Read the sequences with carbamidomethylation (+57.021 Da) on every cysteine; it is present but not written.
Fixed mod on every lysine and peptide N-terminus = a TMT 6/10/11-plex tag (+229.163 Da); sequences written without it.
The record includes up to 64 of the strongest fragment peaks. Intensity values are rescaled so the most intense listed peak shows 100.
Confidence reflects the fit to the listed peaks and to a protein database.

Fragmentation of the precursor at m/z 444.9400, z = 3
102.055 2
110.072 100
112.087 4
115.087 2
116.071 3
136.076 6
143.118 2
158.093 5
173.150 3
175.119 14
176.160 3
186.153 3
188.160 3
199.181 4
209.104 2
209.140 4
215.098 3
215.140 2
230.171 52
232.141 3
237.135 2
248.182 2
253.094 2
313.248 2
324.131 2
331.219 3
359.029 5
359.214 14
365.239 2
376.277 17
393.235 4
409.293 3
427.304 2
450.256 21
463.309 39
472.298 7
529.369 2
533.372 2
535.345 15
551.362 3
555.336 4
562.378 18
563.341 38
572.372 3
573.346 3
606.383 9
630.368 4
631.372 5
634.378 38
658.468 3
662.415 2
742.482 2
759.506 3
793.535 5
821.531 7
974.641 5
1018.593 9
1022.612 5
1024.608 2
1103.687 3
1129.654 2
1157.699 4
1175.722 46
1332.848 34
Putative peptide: YGLAHVSK
How sure: 0.99
Runners-up: none
Modified residues: only the fixed ones | Formula: C56[13C]8H103N13[15N]2O15 | Matched intensity: 59% | Backbone bonds with an ion: 7 of 7 | Protein match: Alpha-L-iduronidase (IDUA, P35475) | Position in protein: 167-174 | Protein's organism: Homo sapiens | Neutral mass: 1331.798 Da | Residues the ladder does not order: none
Ion assignments:
| m/z | ion |
|---|---|
| 110.072 | immonium H |
| 230.171 | intact tag |
| 463.309 | y2 |
| 634.378 | b4 |
| 563.341 | b3 |
| 450.256 | b2 |
| 562.378 | y3 |
| 376.277 | y1 |
| 535.345 | a3 |
| 606.383 | a4 |
| 136.076 | immonium Y |
| 393.235 | b1 |
| 209.140 | internal HV-CO |
| 237.135 | internal HV |
| 209.104 | internal AH |
| 365.239 | a1 |

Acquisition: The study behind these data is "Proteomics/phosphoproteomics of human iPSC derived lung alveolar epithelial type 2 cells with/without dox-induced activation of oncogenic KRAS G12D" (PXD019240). Taxonomy: Homo sapiens. Sample details: strain: iPSC line with NKX2-1 GFP and SFTPC tdTomato reporters; material: iPSC-derived alveolar epithelial type 2 cells; genotype: doxycycline-inducible KRAS G12D in AAVS1; extract: whole proteome; tmt mix: doxycycline vs vehicle. Digestion of the proteins employed trypsin. Instrument = Q Exactive HF-X. Where isotope peaks gave a fragment's charge, it was converted to its singly charged m/z.